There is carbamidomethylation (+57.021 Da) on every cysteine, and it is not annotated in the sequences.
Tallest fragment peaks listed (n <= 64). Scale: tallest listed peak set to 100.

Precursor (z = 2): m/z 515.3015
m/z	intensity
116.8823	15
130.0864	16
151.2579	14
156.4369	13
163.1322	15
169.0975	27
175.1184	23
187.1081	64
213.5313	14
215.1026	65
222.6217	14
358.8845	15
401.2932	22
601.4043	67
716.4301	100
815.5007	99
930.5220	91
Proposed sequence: VDVDSIILR (very strong, 99%)
Modifications: none
Monoisotopic mass: 1028.5866 Da
Intensity explained: 79%
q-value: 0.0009
Source protein: Serine/threonine-protein phosphatase (RvY_14348-1, A0A1D1VR19)
Residues: 7-15
Protein's organism: Ramazzottius varieornatus
Peak annotations: y1 at 175.1184, a2 at 187.1081, b2 at 215.1026, y3 at 401.2932, y5 at 601.4043, y6 at 716.4301, y7 at 815.5007, y8 at 930.5220

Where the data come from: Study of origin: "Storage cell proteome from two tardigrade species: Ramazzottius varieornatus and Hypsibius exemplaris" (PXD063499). The study covers Ramazzottius varieornatus and Hypsibius exemplaris. Conditions of this sample: material: storage cells; treatment: starved 48 h. Digestion: trypsin. Tandem mass spectra were obtained on Orbitrap Exploris 480 by means of HCD fragmentation.